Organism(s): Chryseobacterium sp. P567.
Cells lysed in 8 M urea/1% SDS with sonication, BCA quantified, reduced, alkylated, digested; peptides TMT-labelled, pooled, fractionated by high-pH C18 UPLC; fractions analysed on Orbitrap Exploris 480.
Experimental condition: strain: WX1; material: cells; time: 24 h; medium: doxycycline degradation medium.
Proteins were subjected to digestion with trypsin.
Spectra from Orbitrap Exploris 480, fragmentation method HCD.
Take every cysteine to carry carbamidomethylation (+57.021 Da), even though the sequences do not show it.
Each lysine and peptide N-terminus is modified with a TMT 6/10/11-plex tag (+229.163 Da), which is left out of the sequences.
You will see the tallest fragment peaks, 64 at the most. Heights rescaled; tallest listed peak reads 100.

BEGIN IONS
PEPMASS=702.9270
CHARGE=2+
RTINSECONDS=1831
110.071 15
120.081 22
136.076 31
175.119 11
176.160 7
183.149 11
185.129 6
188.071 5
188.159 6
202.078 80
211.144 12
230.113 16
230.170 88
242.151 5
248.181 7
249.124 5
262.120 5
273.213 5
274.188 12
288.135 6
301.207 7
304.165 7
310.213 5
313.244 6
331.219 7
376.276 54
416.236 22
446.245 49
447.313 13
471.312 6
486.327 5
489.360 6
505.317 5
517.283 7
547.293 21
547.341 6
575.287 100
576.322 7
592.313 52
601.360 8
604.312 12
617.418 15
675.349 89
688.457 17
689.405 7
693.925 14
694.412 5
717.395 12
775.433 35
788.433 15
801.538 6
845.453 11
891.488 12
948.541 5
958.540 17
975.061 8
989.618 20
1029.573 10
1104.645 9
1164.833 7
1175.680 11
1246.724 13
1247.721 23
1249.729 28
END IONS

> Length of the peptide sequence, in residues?
Length: 10 residues.

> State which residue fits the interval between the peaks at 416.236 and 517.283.
A residue mass of 101.048, that of threonine (T), matches the observed gap of 101.047.

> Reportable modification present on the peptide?
No modifications to list.

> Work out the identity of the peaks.
y1 +K = 376.276 | y2 +A = 447.313 | y4 +GL = 617.418 | y5 +A = 688.457 | y6 +L = 801.538 | y8 +TS = 989.618 | y9 +D = 1104.645 | b1 +A = 301.207 | b2 +D = 416.236 | b3 +T = 517.283 | b4 +S = 604.312 | b5 +L = 717.395 | b6 +A = 788.433 | b7 +G = 845.453 | b8 +L = 958.540 | b9 +A = 1029.573 | a1 = 273.213 | a4 = 576.322 | a5 = 689.405 | p-H2O 2+ = 693.925 | p-NH3 2+ = 694.412 | int. LAG = 242.151 | tag ion = 230.170

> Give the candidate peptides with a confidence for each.
ADTSLAGLAK
Conf.: 99%

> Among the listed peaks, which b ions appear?
b1, b2, b3, b4, b5, b6, b7, b8 and b9.

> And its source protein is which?
acetyl-CoA C-acyltransferase (AOB46_11045, A0A0N0ZWS6, Chryseobacterium indologenes), residues 221 to 230; it is shared, with other genes numbering 1.

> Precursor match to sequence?
Calculation gives m/z 702.9268, hence an error of +0.3 ppm.